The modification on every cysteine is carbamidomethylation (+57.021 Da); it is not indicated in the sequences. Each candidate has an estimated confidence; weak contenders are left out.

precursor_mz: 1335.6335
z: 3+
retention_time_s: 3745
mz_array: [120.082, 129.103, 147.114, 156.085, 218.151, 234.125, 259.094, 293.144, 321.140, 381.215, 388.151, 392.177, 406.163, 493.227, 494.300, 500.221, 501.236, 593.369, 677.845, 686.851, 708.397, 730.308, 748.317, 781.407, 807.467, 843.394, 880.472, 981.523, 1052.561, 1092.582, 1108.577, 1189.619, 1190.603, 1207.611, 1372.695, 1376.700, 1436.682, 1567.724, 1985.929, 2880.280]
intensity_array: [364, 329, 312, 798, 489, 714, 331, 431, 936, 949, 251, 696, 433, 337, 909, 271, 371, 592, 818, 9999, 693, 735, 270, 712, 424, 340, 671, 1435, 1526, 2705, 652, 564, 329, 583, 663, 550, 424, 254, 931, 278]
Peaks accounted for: y1 +K = 147.114 | y2 +A = 218.151 | y3 +Y = 381.215 | y4 +L = 494.300 | y5 +V = 593.369 | y6 +D = 708.397 | y7 +V = 807.467 | y10 +PGM = 1092.582 | y11 +D = 1207.611 | y13 +ND = 1436.682 | y14 +M = 1567.724 | b2 +EE = 259.094 | b3 +F = 406.163 | b6 +IND = 748.317 | y1-H2O = 129.103 | b3-H2O = 388.151 | b4-H2O = 501.236 | b6-H2O = 730.308 | b7-H2O = 843.394 | PGMVD internal = 500.221 | imm(F) = 120.082
Best hit: EEFINDISGGKPLEVEM[Oxidation]AGIEYMNDDPGMVDVLYAK, highly likely; else EEFINDISGGKPLEVEMAGIEYM[Oxidation]NDDPGMVDVLYAK, less likely
The peaks do not settle the modification site.
Explained intensity: 34%; Cleavages seen: 14 of 35; From protein: Activating signal cointegrator 1 complex subunit 1 (ASCC1, Q8N9N2); Location: 233-268; Taxon: Homo sapiens; Neutral mass: 4003.879 Da; Order taken from the database: I4-D6, I7-Y22, N24-D25, P27-M29

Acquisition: Sampled organism(s): Homo sapiens. The proteins underwent trypsin digestion. Which fragmentation method? HCD.